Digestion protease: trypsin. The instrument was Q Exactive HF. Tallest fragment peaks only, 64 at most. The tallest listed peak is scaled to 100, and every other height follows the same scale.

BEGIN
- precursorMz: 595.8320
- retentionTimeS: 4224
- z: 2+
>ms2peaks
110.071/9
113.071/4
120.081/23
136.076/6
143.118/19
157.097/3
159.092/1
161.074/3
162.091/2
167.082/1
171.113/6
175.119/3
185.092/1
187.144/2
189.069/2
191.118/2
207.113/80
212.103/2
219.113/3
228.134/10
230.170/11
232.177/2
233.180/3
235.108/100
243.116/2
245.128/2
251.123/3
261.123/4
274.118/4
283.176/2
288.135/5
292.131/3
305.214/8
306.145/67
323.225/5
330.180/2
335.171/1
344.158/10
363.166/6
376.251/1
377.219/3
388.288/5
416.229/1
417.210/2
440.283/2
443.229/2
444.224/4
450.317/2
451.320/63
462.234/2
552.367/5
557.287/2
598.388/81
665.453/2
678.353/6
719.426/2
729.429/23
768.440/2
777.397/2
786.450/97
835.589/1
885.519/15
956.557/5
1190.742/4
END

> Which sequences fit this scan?
* SFAVGMFK(tmtpro) (very strong)

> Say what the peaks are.
| m/z | ion |
|---|---|
| 451.320 | y1 |
| 598.388 | y2 |
| 729.429 | y3 |
| 786.450 | y4 |
| 885.519 | y5 |
| 956.557 | y6 |
| 235.108 | b2 |
| 306.145 | b3 |
| 462.234 | b5 |
| 768.440 | y4-18 |
| 288.135 | b3-18 |
| 444.224 | b5-18 |
| 207.113 | a2 |
| 143.118 | int AV-28 |
| 157.097 | int VG |
| 161.074 | int GM-28 |
| 171.113 | int AV |
| 189.069 | int GM |
| 191.118 | int FA-28 |
| 219.113 | int FA |
| 228.134 | int AVG |
| 120.081 | immonium F |
| 305.214 | tag ion |

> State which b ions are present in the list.
b2, b3 and b5.